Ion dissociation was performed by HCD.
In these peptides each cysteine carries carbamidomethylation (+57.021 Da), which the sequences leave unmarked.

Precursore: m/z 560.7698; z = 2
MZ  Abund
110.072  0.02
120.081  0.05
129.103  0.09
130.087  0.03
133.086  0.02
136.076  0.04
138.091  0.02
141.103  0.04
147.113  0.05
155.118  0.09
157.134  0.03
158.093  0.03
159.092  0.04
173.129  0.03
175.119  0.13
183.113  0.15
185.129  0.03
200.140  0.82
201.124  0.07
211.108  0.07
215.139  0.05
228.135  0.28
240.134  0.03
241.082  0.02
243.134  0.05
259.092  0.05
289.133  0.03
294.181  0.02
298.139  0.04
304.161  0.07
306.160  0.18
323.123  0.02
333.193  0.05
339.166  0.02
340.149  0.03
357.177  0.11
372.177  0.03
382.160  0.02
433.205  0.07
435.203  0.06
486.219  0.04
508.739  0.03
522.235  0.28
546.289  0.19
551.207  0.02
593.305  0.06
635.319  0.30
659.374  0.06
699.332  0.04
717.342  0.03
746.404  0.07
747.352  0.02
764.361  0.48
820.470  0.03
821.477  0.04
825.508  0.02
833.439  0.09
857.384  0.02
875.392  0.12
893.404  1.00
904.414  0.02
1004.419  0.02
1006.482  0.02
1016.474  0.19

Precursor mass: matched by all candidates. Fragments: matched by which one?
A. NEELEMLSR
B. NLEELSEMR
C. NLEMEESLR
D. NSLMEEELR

Option: B; peptide: NLEELSEMR.

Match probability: 0.99
Fragment ions: 175.119 y1; 306.160 y2; 435.203 y3; 522.235 y4; 635.319 y5; 764.361 y6; 893.404 y7; 1006.482 y8; 228.135 b2; 357.177 b3; 486.219 b4; 158.093 y1-NH3; 289.133 y2-NH3; 875.392 y7-H2O; 211.108 b2-NH3; 339.166 b3-H2O; 340.149 b3-NH3; 200.140 a2; 173.129 internal LS-CO; 183.113 internal LS-H2O; 201.124 internal LS; 215.139 internal LE-CO; 241.082 internal EE-H2O; 243.134 internal LE; 259.092 internal EE; 372.177 internal LEE